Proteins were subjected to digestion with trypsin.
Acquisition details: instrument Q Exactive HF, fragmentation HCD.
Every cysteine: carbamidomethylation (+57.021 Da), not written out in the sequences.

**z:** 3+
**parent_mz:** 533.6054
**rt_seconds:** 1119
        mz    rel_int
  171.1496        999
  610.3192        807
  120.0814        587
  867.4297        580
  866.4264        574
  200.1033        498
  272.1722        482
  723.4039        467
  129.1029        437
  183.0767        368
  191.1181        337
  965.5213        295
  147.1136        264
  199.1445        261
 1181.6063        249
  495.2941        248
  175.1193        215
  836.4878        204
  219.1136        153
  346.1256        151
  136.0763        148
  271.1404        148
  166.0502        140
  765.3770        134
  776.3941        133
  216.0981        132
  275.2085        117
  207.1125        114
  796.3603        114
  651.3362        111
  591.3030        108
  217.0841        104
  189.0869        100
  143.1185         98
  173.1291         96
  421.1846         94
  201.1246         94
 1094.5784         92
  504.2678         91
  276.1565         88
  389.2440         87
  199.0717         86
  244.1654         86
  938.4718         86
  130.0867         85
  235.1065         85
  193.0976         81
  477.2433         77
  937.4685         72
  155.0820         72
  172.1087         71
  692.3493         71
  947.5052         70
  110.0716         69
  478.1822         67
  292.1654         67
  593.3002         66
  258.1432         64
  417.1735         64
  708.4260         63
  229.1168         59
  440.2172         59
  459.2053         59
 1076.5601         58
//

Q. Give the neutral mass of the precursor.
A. That works out to 1597.794 Da: (m/z − 1.00728) × 3.

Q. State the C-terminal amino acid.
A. Lysine (K)

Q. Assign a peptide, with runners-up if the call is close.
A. AQAFSEELLN[Deamidated]GYKK (confidence 0.99)

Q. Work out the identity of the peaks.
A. imm. F 120.0814 | y(1)-H2O 129.1029 | y(1)-NH3 130.0867 | imm. Y 136.0763 | y(1) 147.1136 | a(2) 172.1087 | b(2)-NH3 183.0767 | int. SE-CO 189.0869 | int. AF-CO 191.1181 | int. SE-H2O 199.0717 | b(2) 200.1033 | int. LN[Deamidated]-CO 201.1246 | int. FS-CO 207.1125 | int. SE 217.0841 | int. AF 219.1136 | int. LN[Deamidated] 229.1168 | int. FS 235.1065 | b(3) 271.1404 | y(2) 275.2085 | int. YK 292.1654 | int. SEE 346.1256 | y(4) 495.2941 | y(10)²⁺ 591.3030 | y(5)-NH3 593.3002 | y(5) 610.3192 | y(6) 723.4039 | y(7) 836.4878 | y(8) 965.5213 | y(9)-H2O 1076.5601 | y(9) 1094.5784 | y(10) 1181.6063

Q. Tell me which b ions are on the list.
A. b2 and b3.

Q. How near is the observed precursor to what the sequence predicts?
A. Error -2.8 ppm vs. calculated m/z 533.6069.

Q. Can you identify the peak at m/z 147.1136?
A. The ion y(1) accounts for m/z 147.1136: the last residue (K), charge 1+.